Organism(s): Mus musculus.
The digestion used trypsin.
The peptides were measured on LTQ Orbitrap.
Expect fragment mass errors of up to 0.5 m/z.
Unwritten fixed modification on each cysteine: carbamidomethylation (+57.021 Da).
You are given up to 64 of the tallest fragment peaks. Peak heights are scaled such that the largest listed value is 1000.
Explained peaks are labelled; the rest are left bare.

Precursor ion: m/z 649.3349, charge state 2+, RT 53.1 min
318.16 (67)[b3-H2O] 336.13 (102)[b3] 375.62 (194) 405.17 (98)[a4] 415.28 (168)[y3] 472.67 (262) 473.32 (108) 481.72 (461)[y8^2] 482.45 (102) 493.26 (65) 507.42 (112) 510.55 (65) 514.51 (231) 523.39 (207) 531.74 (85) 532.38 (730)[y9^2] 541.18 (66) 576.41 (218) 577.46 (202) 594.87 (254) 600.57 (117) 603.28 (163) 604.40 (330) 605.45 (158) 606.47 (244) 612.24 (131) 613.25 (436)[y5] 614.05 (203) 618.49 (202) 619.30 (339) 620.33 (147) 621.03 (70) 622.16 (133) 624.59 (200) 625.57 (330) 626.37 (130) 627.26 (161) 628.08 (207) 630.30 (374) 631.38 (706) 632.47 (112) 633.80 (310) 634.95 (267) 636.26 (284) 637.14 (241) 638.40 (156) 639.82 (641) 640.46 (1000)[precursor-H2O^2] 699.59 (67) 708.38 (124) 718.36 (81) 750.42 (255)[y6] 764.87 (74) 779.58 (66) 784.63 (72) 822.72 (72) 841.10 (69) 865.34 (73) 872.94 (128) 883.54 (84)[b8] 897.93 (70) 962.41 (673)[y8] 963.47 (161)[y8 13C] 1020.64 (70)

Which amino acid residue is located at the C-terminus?
Arginine, written R.

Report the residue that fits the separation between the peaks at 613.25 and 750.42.
For a gap of 137.17, the match is histidine (H), with residue mass 137.06.

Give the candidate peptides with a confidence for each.
SFTPDHVVYAR(+6) 99%

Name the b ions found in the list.
b3 and b8.

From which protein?
Caveolae-associated protein 1 (Cavin1, O54724), residues 302 to 312.